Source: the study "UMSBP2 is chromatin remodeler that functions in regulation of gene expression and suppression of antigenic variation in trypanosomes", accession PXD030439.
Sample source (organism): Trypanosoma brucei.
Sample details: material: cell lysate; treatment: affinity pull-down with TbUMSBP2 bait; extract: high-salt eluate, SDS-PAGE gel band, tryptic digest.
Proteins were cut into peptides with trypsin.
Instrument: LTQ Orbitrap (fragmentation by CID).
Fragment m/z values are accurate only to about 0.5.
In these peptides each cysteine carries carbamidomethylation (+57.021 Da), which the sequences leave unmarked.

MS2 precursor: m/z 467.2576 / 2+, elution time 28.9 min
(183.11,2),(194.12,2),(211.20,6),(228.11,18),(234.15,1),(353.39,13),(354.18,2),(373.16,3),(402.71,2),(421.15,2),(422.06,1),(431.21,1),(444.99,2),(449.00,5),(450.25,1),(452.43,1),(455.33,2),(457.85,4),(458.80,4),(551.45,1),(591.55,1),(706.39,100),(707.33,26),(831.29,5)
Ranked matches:
1) LNPDLFSK (prob. 0.90)
Formula: C43H68N10O13
Bonds covered: 2 of 7
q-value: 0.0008
Protein match: Nucleoside hydrolase, putative (Tb07.26A24.720, Q57X73)
Protein's organism: Trypanosoma brucei
Precursor neutral mass: 932.501 Da
Residues the ladder does not order: L1-N2, P3-F6, S7-K8
Labelled peaks: 211.20 is b2-NH3; 228.11 is b2; 234.15 is y2; 353.39 is y6²⁺; 706.39 is y6; 707.33 is y6+i